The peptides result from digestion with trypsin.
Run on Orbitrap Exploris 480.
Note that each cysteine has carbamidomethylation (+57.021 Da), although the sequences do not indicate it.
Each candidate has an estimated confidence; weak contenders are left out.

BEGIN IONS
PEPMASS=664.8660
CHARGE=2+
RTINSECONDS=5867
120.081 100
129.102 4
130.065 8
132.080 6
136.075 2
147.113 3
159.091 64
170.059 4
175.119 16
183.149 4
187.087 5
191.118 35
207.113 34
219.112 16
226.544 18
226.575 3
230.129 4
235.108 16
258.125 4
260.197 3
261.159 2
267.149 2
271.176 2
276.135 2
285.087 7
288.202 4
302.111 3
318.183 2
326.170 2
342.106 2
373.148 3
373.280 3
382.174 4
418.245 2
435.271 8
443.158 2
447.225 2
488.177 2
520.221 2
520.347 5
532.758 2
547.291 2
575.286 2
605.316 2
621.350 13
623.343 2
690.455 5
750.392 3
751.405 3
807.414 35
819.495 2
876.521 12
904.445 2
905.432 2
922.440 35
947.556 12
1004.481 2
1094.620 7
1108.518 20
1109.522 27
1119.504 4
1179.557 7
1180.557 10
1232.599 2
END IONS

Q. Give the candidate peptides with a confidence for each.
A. SFFAGEGIFLLK [99%]

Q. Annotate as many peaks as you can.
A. imm(F) = 120.081; y1-H2O = 129.102; y1 = 147.113; a2 = 207.113; b2 = 235.108; y2 = 260.197; internal FAG = 276.135; internal GIF = 318.183; y3 = 373.280; b3 = 382.174; internal EGIF = 447.225; y4 = 520.347; y11++ = 621.350; y6 = 690.455; y7 = 819.495; y8 = 876.521; y9 = 947.556; y10 = 1094.620
Apparently also in the isolation window: FAWDGEWFIR (2+), giving y1 = 175.119; b2 = 219.112; y2 = 288.202; y3 = 435.271; b4 = 520.221; y5 = 750.392; y6 = 807.414; y7 = 922.440; y8 = 1108.518; y9 = 1179.557